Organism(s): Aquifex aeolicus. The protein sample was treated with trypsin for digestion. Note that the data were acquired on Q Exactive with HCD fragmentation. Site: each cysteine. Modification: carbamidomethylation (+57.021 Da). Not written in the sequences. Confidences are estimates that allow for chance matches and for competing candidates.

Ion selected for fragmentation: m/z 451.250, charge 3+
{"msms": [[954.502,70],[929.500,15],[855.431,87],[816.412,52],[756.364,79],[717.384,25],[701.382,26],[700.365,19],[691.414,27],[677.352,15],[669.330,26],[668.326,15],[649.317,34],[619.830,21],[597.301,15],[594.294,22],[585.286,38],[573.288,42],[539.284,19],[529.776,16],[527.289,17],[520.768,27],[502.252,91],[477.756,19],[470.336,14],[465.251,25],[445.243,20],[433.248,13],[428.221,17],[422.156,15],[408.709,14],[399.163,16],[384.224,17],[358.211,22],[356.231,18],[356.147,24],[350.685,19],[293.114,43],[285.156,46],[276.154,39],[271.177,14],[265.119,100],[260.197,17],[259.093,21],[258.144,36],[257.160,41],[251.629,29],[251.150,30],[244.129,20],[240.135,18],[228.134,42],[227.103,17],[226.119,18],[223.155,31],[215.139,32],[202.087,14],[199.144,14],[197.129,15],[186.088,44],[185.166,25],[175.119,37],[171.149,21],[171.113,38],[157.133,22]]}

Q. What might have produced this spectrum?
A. LGGAVVVSSHSPNK (99%)

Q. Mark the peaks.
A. b2 = 171.113, int. GGA = 186.088, b3 = 228.134, y2-NH3 = 244.129, int. GGAV = 285.156, y3 = 358.211, int. SSHS = 399.163, y8²⁺ = 428.221, y4 = 445.243, y9²⁺ = 477.756, y10²⁺ = 527.289, y13²⁺ = 619.830, y6 = 669.330, y7 = 756.364, y8 = 855.431, y9 = 954.502
Likely co-fragmented peptide: YEEIDKAPEEK, charge 3, m/z 450.89; its peaks: y2 = 276.154, b2 = 293.114, b3 = 422.156, y4 = 502.252, y5 = 573.288, y6 = 701.382, y7 = 816.412, y8 = 929.500